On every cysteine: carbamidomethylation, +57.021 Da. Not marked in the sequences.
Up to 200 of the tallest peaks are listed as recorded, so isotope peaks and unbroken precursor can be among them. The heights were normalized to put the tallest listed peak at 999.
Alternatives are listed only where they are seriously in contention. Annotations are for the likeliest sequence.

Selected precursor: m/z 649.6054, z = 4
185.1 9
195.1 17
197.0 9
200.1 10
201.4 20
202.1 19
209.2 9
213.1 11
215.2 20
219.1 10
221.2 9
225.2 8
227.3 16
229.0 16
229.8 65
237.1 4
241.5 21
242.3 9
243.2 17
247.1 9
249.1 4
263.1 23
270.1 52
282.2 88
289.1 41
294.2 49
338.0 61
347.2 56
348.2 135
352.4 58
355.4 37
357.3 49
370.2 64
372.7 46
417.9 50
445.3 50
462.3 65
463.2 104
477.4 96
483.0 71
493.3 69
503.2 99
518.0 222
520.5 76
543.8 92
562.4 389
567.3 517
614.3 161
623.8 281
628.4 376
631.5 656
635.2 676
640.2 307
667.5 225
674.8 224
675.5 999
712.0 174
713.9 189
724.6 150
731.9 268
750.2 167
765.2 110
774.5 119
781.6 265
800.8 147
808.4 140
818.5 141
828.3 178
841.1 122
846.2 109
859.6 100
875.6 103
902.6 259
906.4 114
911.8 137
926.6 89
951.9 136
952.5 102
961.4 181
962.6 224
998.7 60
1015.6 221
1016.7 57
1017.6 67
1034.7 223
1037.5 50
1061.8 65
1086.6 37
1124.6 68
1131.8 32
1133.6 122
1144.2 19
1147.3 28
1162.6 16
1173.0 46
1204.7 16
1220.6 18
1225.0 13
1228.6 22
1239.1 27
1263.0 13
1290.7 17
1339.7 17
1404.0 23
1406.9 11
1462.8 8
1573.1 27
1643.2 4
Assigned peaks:
  348.2 y2
  417.9 b7++
  445.3 y3-H2O
  463.2 y3
  477.4 b4
  518.0 b9++
  562.4 y4
  567.3 b10++
  631.5 y11++
  667.5 b12++
  675.5 y5 or y12++
  724.6 b13++
  731.9 y13++
  774.5 y6
  781.6 y14++
  808.4 b15-H2O++
  846.2 y15++
  875.6 y7
  902.6 b17-H2O++
  911.8 b17++
  961.4 b18++
  962.6 y8
  1034.7 b9
  1061.8 y9
  1124.6 b21++
  1131.8 y10-NH3
  1133.6 b10
  1462.8 y13
Sequence: K[+8.0142]QLVDEIAEVLSNSVSTVIVDYR[+10.0083]
Reliability: 99%
Formula: C101[13C]12H189N23[15N]6O39 | Calculated monoisotopic mass: 2594.3922 Da | Precursor error: +0.1 ppm | Matched intensity: 50% | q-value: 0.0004 | Organism: Staphylococcus aureus

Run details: The sample was prepared from Staphylococcus aureus subsp. aureus str. Newman. Conditions of this sample: strain: Newman; material: cells; medium: chemically defined medium without methionine; treatment: methionine addition after methionine deprivation; dose: 10 mM methionine. Protease for the digest: trypsin. Expect fragment mass errors of up to 0.5 m/z.